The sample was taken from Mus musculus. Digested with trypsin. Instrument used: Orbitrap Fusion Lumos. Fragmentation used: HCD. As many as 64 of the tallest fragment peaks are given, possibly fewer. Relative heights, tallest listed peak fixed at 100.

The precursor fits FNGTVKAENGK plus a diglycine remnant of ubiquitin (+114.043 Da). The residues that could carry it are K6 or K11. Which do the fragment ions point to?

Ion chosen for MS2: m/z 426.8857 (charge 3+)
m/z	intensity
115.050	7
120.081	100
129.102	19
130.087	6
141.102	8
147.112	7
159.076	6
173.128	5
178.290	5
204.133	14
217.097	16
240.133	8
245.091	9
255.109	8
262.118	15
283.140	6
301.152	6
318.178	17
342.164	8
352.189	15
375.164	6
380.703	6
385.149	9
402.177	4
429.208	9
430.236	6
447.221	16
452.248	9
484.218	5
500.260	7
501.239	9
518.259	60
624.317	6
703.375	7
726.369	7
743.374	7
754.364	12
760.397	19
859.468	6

The site that agrees with y2+ at 204.133, y4+ at 447.221 and y5+ at 518.259 is K6 and not K11. Site assignment: K6 (FNGTVK[GG]AENGK).

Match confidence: 0.99
Annotation: {"147.112": "y1+", "204.133": "y2+", "318.178": "y3+", "447.221": "y4+", "518.259": "y5+", "760.397": "y6+", "380.703": "y6++", "859.468": "y7+", "430.236": "y7++", "262.118": "b2+", "129.102": "y1-H2O+", "130.087": "y1-NH3+", "301.152": "y3-NH3+", "429.208": "y4-H2O+", "500.260": "y9-H2O++", "245.091": "b2-NH3+", "402.177": "b4-H2O+", "159.076": "int. GT", "120.081": "imm(F)"}